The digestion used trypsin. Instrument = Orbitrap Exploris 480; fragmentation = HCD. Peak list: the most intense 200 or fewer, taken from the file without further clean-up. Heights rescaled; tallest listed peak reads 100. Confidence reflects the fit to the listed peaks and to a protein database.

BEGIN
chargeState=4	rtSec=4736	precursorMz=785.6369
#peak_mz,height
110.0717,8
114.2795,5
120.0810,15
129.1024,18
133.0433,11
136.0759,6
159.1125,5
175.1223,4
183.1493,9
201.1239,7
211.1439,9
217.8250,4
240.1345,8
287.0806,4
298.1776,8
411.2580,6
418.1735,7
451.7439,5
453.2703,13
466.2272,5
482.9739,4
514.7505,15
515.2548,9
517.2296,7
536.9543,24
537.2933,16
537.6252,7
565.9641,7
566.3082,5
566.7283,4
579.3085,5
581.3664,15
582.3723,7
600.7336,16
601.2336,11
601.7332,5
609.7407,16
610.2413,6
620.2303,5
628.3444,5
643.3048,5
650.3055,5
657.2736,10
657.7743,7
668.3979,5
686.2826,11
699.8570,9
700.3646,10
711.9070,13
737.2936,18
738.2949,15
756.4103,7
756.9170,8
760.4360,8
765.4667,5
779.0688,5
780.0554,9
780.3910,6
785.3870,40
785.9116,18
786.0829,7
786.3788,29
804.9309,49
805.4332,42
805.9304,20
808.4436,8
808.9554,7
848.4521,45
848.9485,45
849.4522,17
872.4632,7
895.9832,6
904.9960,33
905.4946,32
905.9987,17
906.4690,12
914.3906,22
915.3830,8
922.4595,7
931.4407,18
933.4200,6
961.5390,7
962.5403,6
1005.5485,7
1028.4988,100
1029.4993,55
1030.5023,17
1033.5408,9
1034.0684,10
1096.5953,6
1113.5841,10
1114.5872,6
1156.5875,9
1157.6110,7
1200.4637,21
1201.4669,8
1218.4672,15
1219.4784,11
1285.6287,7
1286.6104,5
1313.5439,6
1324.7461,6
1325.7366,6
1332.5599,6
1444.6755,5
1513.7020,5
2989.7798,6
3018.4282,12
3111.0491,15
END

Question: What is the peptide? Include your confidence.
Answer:
#1 SVAHMC[Carbamidomethyl]VEC[Carbamidomethyl]GSLLSPLLEKPPPSWSAMR - 99%

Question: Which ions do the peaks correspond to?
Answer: y1 (175.1223), y5 (650.3055), y8 (931.4407), y8++ (466.2272), y9 (1028.4988), y9++ (514.7505), y10 (1156.5875), y11 (1285.6287), y12++ (699.8570), y13++ (756.4103), y14++ (804.9309), y14+++ (536.9543), y15++ (848.4521), y15+++ (565.9641), y16++ (904.9960), y17++ (961.5390), y19++ (1033.5408), y20++ (1113.5841), b6 (686.2826), b8 (914.3906), b11 (1218.4672), b11++ (609.7407), y16-H2O++ (895.9832), b3-H2O (240.1345), b11-H2O (1200.4637), b11-H2O++ (600.7336), b12-H2O (1313.5439), b12-H2O++ (657.2736), a2 (159.1125), int PL-CO (183.1493), int SL (201.1239), int PL (211.1439), int LSP (298.1776), int LLSP (411.2580), int C[Carbamidomethyl]GSL (418.1735), int PLLE (453.2703), int PLLEK (581.3664), imm H (110.0717), imm C(cam) (133.0433), y9++ iso1 (515.2548), y14+++ iso1 (537.2933), y14+++ iso2 (537.6252), int PLLEK iso1 (582.3723), b11-H2O++ iso1 (601.2336), b11-H2O++ iso2 (601.7332), b11++ iso1 (610.2413), b12-H2O++ iso1 (657.7743), y12++ iso1 (700.3646), y13++ iso1 (756.9170), y14++ iso1 (805.4332), y14++ iso2 (805.9304), y15++ iso1 (848.9485), y15++ iso2 (849.4522), y16++ iso1 (905.4946), y16++ iso2 (905.9987), y9 iso1 (1029.4993), y9 iso2 (1030.5023), b11-H2O iso1 (1201.4669), b11 iso1 (1219.4784)